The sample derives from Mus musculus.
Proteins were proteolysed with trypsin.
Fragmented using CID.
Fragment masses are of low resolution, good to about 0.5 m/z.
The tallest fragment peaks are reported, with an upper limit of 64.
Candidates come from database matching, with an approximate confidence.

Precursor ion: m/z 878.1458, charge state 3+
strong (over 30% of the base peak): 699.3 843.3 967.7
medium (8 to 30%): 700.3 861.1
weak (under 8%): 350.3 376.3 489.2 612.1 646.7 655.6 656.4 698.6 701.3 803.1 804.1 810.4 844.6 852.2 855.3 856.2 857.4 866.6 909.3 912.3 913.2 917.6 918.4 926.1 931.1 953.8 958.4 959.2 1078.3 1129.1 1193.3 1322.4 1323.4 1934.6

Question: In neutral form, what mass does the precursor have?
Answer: That works out to 2631.416 Da: (m/z − 1.00728) × 3.

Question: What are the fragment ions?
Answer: 489.2 (y2), 699.3 (y4), 700.3 (y4+i), 855.3 (y6), 856.2 (y6+i), 861.1 (b14^2), 912.3 (y7), 913.2 (y7+i), 918.4 (b16^2), 958.4 (b17-H2O^2), 967.7 (b17^2), 1129.1 (b20^2), 1322.4 (b10), 1323.4 (b10+i)

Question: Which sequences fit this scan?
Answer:
- [TMT6plex]-SSTAQVQFDEPEATGGVPILK[TMT6plex]: very high

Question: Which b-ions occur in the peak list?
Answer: b10, b14, b16, b17 and b20.

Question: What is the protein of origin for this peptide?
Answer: Neural cell adhesion molecule 1 (Ncam1, P13595), residues 513 to 533.

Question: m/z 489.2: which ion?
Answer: The signal at m/z 489.2 corresponds to y2, namely the last 2 residues (LK), charge 1+.

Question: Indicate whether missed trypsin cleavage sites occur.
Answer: The peptide contains none.